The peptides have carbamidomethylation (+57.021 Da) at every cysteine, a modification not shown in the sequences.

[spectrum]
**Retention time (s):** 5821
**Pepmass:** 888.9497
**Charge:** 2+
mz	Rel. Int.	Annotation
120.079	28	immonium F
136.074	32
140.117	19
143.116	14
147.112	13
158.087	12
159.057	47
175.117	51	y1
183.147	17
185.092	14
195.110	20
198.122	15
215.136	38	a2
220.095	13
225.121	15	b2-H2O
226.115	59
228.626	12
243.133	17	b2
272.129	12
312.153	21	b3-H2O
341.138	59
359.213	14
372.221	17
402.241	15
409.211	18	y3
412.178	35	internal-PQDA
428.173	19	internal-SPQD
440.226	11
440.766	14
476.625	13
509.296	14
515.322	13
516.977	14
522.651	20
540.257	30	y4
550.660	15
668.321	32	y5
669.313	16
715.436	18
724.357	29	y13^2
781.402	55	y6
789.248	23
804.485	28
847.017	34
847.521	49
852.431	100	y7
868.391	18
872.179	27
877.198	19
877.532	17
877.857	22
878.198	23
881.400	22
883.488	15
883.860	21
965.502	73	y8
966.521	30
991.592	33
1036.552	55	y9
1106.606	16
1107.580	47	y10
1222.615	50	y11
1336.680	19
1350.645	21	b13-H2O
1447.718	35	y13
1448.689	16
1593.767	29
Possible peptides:
- EISPQDAALAIQMSFR: 0.75
- ELSPQDAALAIQMSFR: 0.20
Mass alone cannot separate the I and L versions.
Neutral mass: 1775.885 Da

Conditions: Sample details: organism: Nicotiana benthamiana. Digestion protease: trypsin. Fragmentation: HCD; instrument: Orbitrap Exploris 480.